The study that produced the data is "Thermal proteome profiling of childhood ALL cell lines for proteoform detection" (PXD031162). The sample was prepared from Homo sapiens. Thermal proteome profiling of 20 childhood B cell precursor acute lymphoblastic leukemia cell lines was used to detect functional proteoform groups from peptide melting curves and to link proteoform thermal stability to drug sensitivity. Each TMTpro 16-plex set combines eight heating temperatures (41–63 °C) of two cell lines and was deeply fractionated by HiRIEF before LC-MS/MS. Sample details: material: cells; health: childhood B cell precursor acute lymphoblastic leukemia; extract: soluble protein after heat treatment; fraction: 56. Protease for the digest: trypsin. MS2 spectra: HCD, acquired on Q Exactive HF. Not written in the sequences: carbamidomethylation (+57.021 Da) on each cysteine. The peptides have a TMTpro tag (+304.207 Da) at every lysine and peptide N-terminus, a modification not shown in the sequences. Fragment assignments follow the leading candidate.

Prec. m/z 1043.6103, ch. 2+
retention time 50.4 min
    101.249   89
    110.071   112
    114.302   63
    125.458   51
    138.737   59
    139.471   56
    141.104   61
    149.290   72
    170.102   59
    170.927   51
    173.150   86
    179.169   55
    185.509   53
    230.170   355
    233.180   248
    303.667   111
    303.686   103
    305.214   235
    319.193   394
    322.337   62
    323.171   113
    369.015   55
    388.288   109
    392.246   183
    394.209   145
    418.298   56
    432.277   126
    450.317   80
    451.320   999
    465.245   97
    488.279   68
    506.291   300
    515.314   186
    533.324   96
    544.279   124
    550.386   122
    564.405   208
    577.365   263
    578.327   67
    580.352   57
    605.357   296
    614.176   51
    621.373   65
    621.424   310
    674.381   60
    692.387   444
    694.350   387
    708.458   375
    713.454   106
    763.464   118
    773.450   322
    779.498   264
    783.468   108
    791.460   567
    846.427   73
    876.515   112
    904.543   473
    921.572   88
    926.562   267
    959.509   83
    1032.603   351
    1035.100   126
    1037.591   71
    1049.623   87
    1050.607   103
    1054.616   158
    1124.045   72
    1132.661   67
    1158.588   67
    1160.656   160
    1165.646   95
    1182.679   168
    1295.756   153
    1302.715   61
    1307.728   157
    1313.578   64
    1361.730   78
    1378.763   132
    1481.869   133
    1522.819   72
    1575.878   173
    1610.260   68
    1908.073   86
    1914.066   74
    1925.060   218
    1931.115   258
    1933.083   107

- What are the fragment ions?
  451.320 -> y1+, 791.460 -> b5+, 904.543 -> b6+, 692.387 -> b4+, 708.458 -> y4+, 1032.603 -> b7+, 773.450 -> b5-H2O+, 621.424 -> y3+, 506.291 -> b2+, 605.357 -> b3+, 926.562 -> y6+, 779.498 -> y5+, 577.365 -> a3+, 305.214 -> intact tag, 564.405 -> y2+, 392.246 -> b1+, 1182.679 -> y8+, 1160.656 -> b8+, 1054.616 -> y7+, 1307.728 -> b9+, 1295.756 -> y9+, 1481.869 -> y11+, 1378.763 -> b10+, 1035.100 -> precursor-NH3++, 763.464 -> a5+, 1165.646 -> y8-NH3+, 1361.730 -> b10-NH3+, 1522.819 -> b12+, 1037.591 -> y7-NH3+, 488.279 -> b2-H2O+, 1132.661 -> a8+, 674.381 -> b4-H2O+

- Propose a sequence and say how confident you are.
  #1 SNVSVLQQFASGLK (secure)